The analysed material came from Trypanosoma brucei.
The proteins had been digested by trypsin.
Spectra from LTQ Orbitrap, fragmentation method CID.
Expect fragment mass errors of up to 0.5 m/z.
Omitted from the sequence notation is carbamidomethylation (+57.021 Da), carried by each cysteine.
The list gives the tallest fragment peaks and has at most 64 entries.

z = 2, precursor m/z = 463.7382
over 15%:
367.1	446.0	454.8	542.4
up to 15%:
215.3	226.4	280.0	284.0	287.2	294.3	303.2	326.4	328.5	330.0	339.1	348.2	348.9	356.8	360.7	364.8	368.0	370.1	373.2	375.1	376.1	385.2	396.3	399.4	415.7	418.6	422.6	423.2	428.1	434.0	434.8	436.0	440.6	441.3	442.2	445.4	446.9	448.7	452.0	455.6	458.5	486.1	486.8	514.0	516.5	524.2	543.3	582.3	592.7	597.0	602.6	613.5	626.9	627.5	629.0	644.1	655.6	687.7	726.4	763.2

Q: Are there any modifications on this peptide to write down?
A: Yes, as follows: oxidation on M7.

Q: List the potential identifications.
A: EAAITFM(ox)K (0.99)

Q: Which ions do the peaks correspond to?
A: 367.1: b4-H2O, 368.0: b4-H2O isotope, 423.2: y3-H2O, 441.3: y3, 454.8: parent-H2O++, 542.4: y4, 543.3: y4 isotope, 726.4: y6

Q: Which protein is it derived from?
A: Retrotransposon hot spot (RHS) protein, putative (Tb04.5D20.290, Q57UV0), residues 232 to 239; number of other genes with the same peptide: 3.

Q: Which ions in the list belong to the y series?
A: y3, y4 and y6.

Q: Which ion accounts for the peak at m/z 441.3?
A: m/z 441.3 = y3; the last 3 residues (FMK), charge 1+.